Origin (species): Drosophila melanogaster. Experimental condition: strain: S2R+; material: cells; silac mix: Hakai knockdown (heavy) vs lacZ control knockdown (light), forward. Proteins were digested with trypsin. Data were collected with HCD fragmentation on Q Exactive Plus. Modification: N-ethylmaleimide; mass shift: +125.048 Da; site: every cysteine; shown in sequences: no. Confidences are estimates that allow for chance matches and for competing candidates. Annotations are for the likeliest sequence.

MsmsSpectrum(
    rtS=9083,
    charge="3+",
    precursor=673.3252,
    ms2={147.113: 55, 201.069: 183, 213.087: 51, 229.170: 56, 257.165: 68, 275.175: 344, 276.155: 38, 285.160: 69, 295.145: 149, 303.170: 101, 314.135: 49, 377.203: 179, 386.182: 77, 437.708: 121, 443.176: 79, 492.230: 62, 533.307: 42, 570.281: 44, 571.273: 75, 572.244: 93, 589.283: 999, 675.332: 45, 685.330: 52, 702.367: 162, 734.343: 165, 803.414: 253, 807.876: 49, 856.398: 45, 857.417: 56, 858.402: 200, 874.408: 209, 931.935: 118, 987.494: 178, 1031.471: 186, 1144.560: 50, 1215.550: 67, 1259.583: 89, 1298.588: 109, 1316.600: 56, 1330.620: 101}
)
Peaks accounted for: 147.113 is y1 | 276.155 is y2 | 377.203 is y3 | 492.230 is y4 | 589.283 is y5 | 295.145 is y5++ | 702.367 is y6 | 803.414 is y7 | 1031.471 is y8 | 1144.560 is y9 | 1259.583 is y10 | 1330.620 is y11 | 734.343 is y12++ | 807.876 is y13++ | 858.402 is y14++ | 931.935 is y15++ | 303.170 is b2 | 874.408 is b7 | 437.708 is b7++ | 987.494 is b8 | 1215.550 is b9 | 1316.600 is b10 | 571.273 is y5-H2O | 285.160 is b2-H2O | 856.398 is b7-H2O | 1298.588 is b10-H2O | 275.175 is a2 | 213.087 is int(PD) | 314.135 is int(PDT) | 386.182 is int(TFH) | 443.176 is int(PDTE)
Peptide: (+42.01)-LFTFHADICTLPDTEK - 80%